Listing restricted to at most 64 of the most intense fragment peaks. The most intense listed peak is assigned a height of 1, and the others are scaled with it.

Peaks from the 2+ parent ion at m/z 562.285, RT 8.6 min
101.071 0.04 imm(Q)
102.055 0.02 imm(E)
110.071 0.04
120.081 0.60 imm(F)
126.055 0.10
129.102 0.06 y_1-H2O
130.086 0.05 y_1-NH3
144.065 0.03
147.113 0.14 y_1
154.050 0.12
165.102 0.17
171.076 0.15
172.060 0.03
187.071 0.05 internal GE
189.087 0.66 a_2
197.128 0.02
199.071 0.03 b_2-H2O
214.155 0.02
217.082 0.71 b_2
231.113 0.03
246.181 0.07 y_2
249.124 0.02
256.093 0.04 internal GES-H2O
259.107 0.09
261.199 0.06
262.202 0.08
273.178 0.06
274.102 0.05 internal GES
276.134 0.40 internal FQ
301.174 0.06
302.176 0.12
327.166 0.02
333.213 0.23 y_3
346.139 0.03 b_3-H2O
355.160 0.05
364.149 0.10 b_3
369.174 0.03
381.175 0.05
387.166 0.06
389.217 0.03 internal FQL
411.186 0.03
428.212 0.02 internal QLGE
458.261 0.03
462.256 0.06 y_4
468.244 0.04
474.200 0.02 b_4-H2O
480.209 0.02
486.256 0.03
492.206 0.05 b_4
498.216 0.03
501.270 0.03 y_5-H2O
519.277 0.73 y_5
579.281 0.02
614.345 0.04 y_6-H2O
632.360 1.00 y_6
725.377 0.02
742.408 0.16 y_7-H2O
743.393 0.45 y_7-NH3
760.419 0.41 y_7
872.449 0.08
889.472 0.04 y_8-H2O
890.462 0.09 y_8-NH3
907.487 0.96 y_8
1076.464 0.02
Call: SEFQLGESVK
Confidence: 0.99
Alternative assignments: nothing close
PTMs: none; Matched intensity: 81%; Bonds covered: 8 of 9; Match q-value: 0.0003; Order taken from the database: S1-E2

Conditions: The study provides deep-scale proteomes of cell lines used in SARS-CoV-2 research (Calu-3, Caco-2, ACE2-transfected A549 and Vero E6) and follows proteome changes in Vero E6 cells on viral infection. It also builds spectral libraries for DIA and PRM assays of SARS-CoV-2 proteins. Digestion of the proteins employed trypsin. For these measurements the instrument was Orbitrap Fusion Lumos.